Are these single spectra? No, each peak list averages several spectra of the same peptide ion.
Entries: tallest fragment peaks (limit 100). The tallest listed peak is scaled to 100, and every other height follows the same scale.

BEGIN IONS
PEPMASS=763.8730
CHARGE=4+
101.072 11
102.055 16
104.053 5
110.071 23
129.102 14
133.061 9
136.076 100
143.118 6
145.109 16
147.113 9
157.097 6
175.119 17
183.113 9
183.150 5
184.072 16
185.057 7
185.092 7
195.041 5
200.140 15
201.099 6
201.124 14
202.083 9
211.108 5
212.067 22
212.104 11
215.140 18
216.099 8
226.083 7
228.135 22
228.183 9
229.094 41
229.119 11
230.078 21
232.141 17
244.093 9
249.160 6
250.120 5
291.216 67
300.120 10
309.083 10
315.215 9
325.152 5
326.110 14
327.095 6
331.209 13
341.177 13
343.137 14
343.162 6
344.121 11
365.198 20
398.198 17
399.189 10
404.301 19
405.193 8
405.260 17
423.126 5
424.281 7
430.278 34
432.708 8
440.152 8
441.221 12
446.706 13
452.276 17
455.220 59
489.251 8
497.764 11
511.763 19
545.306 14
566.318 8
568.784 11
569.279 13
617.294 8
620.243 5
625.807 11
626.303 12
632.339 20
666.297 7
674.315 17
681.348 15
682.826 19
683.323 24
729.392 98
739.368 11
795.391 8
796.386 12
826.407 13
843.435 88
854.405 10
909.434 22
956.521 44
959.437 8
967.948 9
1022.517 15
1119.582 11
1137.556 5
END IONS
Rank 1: (itraq4)-GIHNDNNINNNINNNNYINPSDVVGR
Posterior probability: 99%
Close rivals: none close
Modifications: an iTRAQ 4-plex tag on the N-terminus | Chemical formula: C123[13C]3H198N43[15N]O45 | Matched intensity: 69%
Interpreted peaks: 175.119: y1 +R, 232.141: y2 +G, 331.209: y3 +V, 430.278: y4 +V, 545.306: y5 +D, 632.339: y6 +S, 729.392: y7 +P, 365.198: y7^2, 843.435: y8 +N, 956.521: y9 +I, 1119.582: y10 +Y, 315.215: b2 +(itraq4)-GI, 452.276: b3 +H, 566.318: b4 +N, 681.348: b5 +D, 341.177: b5^2, 795.391: b6 +N, 398.198: b6^2, 909.434: b7 +N, 455.220: b7^2, 1022.517: b8 +I, 511.763: b8^2, 568.784: b9^2 +N, 625.807: b10^2 +N, 682.826: b11^2 +N, 739.368: b12^2 +I, 796.386: b13^2 +N, 826.407: y8-17, 446.706: b7-17^2, 424.281: a3, 129.102: VG-28 internal, 157.097: VG internal, 185.092: PS internal, 200.140: NI-28 internal, 201.099: NN-28 internal, 202.083: ND-28 internal, 212.104: NP internal, 228.135: NI internal, 229.094: NN internal, 230.078: ND internal, 300.120: PSD internal, 343.137: NNN internal, 344.121: NDN internal, 399.189: PSDV internal, 110.071: H immonium, 136.076: Y immonium, 145.109: tag ion, 569.279: b9^2 13C, 626.303: b10^2 13C, 683.323: b11^2 13C

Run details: Biological source: Plasmodium falciparum. Fragmentation | HCD.